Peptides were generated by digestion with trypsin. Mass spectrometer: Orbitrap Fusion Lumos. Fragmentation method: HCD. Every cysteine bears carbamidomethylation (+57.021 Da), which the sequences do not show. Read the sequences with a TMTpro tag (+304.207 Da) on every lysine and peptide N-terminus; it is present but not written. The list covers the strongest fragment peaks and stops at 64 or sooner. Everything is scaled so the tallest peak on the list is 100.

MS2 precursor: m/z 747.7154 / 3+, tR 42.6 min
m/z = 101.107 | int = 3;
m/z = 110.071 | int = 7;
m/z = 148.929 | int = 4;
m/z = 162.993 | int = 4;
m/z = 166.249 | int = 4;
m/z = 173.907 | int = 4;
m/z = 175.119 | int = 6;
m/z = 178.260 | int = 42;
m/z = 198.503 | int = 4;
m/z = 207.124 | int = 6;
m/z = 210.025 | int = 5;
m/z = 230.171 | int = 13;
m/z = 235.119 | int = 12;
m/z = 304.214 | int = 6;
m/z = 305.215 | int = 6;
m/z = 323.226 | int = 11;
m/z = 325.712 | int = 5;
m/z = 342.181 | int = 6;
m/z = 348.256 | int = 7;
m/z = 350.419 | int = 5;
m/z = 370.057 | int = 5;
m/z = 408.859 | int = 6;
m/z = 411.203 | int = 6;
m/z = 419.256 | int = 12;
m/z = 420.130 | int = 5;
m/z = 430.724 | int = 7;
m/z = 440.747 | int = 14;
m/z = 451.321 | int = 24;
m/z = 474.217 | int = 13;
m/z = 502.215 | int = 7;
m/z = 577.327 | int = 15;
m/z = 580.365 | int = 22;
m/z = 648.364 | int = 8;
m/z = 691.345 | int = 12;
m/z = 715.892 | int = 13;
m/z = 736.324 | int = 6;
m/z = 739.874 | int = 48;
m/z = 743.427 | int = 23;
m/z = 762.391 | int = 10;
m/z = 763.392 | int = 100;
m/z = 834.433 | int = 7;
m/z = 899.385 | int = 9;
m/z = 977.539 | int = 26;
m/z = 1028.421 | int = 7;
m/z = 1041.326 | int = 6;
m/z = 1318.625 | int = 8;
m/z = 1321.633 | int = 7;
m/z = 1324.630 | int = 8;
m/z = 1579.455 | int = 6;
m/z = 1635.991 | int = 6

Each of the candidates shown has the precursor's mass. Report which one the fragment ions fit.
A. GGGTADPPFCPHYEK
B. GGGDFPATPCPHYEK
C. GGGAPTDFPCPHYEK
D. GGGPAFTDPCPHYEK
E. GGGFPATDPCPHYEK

Candidate A, GGGTADPPFCPHYEK. Matched b and y ions by option: 11 for A, 6 for B, 7 for C, 6 for D and 6 for E.

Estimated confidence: 0.99
Annotation: 110.071 is H immonium, 207.124 is internal-PH-CO, 235.119 is internal-PH, 305.215 is intact tag, 342.181 is internal-PPF, 419.256 is b2+, 440.747 is y4++, 451.321 is y1+, 502.215 is internal-PPFC, 577.327 is b4+, 580.365 is y2+, 648.364 is b5+, 691.345 is y8++, 736.324 is internal-PPFCPH, 739.874 is y9++, 743.427 is y3+, 763.392 is b6+, 977.539 is y5+